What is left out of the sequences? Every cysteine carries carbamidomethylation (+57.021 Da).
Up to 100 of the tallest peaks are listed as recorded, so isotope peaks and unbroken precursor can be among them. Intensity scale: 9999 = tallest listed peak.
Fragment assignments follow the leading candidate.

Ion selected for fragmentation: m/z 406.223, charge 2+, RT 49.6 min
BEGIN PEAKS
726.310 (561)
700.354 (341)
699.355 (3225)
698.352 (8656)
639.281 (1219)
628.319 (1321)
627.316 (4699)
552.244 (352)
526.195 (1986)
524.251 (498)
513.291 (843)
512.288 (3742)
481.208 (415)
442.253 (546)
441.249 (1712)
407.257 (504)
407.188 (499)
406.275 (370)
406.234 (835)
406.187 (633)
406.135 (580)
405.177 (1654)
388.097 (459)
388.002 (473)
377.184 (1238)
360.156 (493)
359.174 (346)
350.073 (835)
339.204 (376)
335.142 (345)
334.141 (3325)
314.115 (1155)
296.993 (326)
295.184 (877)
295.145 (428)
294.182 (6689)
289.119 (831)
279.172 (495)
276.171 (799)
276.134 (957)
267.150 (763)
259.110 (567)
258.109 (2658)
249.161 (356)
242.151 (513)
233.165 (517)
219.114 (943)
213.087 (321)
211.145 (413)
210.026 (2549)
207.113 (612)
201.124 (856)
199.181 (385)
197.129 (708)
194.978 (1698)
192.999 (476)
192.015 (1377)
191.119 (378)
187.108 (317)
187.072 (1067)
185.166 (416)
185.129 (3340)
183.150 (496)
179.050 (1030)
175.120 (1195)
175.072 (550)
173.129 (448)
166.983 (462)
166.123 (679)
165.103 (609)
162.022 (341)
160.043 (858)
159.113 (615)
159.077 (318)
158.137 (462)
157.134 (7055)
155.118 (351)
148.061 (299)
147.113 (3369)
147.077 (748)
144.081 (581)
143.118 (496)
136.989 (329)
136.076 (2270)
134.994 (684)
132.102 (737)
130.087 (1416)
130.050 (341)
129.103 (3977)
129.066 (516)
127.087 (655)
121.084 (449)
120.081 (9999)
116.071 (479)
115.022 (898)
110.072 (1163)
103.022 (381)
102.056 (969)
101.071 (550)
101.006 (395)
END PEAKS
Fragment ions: y(1) (147.113) | y(2) (294.182) | y(3) (441.249) | y(4) (512.288) | y(5) (627.316) | y(6) (698.352) | b(2) (185.129) | y(1)-H2O (129.103) | y(1)-NH3 (130.087) | y(2)-H2O (276.171) | a(2) (157.134) | int(AD-CO) (159.077) | int(AD) (187.072) | int(AF-CO) (191.119) | int(AF) (219.114) | int(ADA) (258.109) | int(FF-CO) (267.150) | int(FF) (295.145) | int(DAF) (334.141) | int(ADAF) (405.177) | int(DAFF) (481.208) | immonium F (120.081) | immonium F isotope (121.084) | a(2) isotope (158.137) | int(ADA) isotope (259.110) | y(2) isotope (295.184) | int(DAF) isotope (335.142) | y(3) isotope (442.253) | y(4) isotope (513.291) | y(5) isotope (628.319) | y(6) isotope (699.355) | y(6) 2nd isotope (700.354)
ID: IADAFFK
Confidence: 99%
PTMs: none
Chemical formula: C40H58N8O10
Calculated mass: 810.4276 Da
Backbone bonds with an ion: 6 of 6
Observed mass: 810.431 Da
Residues whose order the peaks leave open: none

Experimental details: Peptides were generated by digestion with trypsin. Fragment spectra were generated by HCD and measured on Q Exactive.